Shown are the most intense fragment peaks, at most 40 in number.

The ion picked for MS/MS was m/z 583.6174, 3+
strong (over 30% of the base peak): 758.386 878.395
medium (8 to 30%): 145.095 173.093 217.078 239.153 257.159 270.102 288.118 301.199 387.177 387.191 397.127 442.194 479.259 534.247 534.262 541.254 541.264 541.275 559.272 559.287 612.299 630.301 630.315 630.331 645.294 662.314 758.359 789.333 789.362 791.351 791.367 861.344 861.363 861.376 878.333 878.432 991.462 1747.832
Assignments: 534.247 (y5), 662.314 (y6), 791.351 (y7), 878.395 (y8), 991.462 (y9), 173.093 (b2), 387.191 (b4), 559.272 (b6), 630.315 (b7), 758.359 (b8), 645.294 (y6-NH3), 387.177 (y7-H2O^2), 861.363 (y8-NH3), 541.264 (b6-H2O), 612.299 (b7-H2O), 145.095 (a2), 217.078 (DT internal), 257.159 (QK internal), 288.118 (DTA internal)
First choice: TAVDTAAQISEQKSNDA, 0.98
Molecular formula: C70H117N21O31; Mass error: +4.5 ppm; Explained intensity: 55%; Cleavages seen: 9 of 16; From protein: HLA class I histocompatibility antigen, alpha chain E (HLA-E, P13747); Location: 155-171; Residues the ladder does not order: T1-A2, V3-D4, T5-A6, K13-A17

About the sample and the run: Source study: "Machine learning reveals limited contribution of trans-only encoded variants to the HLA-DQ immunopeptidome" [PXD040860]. The sample is from Homo sapiens. Conditions of this sample: run type: fraction series; strain: IHW09013; material: HLA-homozygous B lymphoblastoid cells; medium: RPMI with 15% fetal bovine serum and sodium pyruvate; extract: HLA-DQ-bound peptides (SPVL3 antibody affinity eluate); fraction: RP-HPLC fraction 17. The analysis was done without digesting the sample with a protease. Instrument = TripleTOF 5600.